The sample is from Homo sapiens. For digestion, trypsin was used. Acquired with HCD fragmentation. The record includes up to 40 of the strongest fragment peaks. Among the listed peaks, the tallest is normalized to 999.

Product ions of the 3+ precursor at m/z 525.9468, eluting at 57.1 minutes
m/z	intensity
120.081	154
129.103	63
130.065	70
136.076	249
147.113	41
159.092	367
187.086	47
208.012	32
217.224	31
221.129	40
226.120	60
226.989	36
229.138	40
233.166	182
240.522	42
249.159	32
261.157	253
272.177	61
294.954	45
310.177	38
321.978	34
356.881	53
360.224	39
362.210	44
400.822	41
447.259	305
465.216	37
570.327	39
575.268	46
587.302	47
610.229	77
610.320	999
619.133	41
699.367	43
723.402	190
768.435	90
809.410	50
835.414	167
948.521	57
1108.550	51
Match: IFTFGTWIYSVNK
Match confidence: very high, 99%
Matched intensity: 70%; Bonds covered: 7 of 12; Protein match: E3 ubiquitin-protein ligase XIAP (XIAP, P98170); Residues: 269-281; Protein's organism: Homo sapiens
Fragment ions: 610.320 y5, 159.092 immonium W, 447.259 y4, 261.157 b2, 136.076 immonium Y, 723.402 y6, 233.166 a2, 835.414 b7-H2O, 120.081 immonium F, 129.103 y1-H2O, 362.210 b3, 147.113 y1, 360.224 y3